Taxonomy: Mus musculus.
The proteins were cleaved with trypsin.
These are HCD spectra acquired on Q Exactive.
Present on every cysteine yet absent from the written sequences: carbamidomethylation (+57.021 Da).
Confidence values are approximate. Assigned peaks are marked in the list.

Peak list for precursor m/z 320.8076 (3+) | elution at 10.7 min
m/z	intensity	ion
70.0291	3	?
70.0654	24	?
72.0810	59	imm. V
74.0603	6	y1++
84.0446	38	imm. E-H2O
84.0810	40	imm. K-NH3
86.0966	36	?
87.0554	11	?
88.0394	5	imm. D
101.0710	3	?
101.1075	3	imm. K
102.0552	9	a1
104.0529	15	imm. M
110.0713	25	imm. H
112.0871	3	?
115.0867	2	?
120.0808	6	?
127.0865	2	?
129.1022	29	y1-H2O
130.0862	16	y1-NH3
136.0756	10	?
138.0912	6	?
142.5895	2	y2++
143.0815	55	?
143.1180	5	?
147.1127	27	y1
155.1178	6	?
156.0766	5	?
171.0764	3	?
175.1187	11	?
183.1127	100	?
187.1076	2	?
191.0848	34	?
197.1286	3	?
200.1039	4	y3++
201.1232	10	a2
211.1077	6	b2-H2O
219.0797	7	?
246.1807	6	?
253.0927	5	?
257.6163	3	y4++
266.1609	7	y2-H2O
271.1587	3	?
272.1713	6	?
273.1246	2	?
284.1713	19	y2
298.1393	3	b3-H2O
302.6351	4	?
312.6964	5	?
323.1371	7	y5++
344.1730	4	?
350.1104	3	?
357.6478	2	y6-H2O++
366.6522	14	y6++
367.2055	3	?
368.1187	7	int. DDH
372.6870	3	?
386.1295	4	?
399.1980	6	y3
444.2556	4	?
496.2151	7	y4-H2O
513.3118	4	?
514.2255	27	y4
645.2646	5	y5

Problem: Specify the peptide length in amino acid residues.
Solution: The peptide is 8 residues long.

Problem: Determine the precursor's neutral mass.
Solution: 959.401 Da, which is the difference m/z − 1.00728 multiplied by 3.

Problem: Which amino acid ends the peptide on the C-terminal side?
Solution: K, lysine.

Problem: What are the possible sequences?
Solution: EVSMDDHK [0.99]

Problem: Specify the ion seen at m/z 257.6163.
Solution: Assignment for m/z 257.6163: y4++, i.e. the last 4 residues (DDHK), charge 2+.

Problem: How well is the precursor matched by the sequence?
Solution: The expected m/z is 320.8079, making the error -0.9 ppm.

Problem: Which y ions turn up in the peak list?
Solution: y1, y2, y3, y4, y5 and y6.